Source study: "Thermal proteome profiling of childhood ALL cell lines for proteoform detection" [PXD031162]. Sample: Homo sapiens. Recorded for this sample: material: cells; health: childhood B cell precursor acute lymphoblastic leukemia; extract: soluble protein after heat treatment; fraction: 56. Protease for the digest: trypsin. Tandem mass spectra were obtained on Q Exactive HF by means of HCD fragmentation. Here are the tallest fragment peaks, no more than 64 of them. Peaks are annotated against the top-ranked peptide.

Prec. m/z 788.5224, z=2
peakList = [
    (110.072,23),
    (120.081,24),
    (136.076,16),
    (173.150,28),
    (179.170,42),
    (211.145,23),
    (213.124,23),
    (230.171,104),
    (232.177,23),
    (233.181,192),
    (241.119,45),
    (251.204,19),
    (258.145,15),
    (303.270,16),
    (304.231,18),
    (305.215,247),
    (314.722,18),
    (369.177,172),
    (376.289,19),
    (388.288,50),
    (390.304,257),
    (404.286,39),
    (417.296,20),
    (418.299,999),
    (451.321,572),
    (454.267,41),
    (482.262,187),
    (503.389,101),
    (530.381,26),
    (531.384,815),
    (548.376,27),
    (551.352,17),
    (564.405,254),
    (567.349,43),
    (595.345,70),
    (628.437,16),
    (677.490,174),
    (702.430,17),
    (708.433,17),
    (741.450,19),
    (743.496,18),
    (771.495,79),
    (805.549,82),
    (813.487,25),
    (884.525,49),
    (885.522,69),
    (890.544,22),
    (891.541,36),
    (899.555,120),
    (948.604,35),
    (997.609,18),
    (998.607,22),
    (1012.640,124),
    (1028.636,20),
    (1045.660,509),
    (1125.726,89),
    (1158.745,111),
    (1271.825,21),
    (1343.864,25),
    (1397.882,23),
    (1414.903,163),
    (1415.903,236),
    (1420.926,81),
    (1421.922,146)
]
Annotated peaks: 211.145 = LP internal, 213.124 = PE[Methyl]-CO internal, 241.119 = PE[Methyl] internal, 305.215 = tag ion, 369.177 = PE[Methyl]Q internal, 390.304 = a1, 418.299 = b1, 451.321 = y1, 482.262 = LPE[Methyl]Q internal, 503.389 = a2, 531.384 = b2, 564.405 = y2, 595.345 = PE[Methyl]QLI internal, 628.437 = b3, 677.490 = y3, 743.496 = a4, 771.495 = b4, 805.549 = y4, 899.555 = b5, 948.604 = y5, 1012.640 = b6, 1028.636 = y6-NH3, 1045.660 = y6, 1125.726 = b7, 1158.745 = y7
Candidate: [TMTpro]-LLPE[Methyl]QLIK[TMTpro]
Assignment confidence: 90%
Calculated monoisotopic mass: 1575.0257 Da
Error: +2.9 ppm
Bond coverage: 7 of 7
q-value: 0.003
Measured neutral mass: 1575.030 Da
Order taken from the database: none